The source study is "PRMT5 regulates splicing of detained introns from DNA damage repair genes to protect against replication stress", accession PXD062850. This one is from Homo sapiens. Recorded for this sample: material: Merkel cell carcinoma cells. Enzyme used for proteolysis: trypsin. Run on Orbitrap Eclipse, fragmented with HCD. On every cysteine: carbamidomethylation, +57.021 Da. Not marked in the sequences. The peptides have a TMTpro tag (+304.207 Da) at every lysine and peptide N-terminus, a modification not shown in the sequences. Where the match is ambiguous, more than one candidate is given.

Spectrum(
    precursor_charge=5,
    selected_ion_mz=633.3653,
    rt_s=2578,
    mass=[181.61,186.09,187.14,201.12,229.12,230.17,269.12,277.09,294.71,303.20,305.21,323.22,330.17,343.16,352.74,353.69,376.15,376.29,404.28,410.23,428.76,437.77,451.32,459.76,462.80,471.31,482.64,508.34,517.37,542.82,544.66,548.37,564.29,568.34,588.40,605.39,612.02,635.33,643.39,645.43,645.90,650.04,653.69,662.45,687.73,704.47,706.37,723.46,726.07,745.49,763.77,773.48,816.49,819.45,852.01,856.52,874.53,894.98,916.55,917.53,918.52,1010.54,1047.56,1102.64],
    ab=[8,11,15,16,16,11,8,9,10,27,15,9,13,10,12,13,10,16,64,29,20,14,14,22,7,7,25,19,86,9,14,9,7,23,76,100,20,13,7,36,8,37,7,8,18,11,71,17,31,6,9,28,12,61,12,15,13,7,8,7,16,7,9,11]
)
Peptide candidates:
1) VLAGQTLDINMAGEPKPDRPK - strong, 90%
PTMs: only the fixed ones
Molecular formula: C121[13C]21H239N31[15N]6O40S
Precursor error: -4.8 ppm
Matched intensity: 56%
Bond coverage: 17 of 20
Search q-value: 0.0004
Observed mass: 3161.790 Da
Marked peaks: 186.09: internal GQ, 201.12: internal LD-CO, 229.12: internal LD, 305.21: whole tag, 330.17: internal TLD, 343.16: internal DIN, 352.74: y3²⁺, 376.29: a1, 404.28: b1, 451.32: y1, 482.64: y7³⁺, 517.37: b2, 544.66: y9³⁺, 548.37: y2, 568.34: y10³⁺, 588.40: b3, 612.02: y11³⁺, 645.43: b4, 650.04: y12³⁺, 687.73: y13³⁺, 704.47: y3, 723.46: y7²⁺, 726.07: y14³⁺, 745.49: a5, 763.77: y15³⁺, 773.48: b5, 816.49: y9²⁺, 852.01: y10²⁺, 856.52: b6-H2O, 874.53: b6, 916.55: y5, 917.53: y11²⁺, 1102.64: b8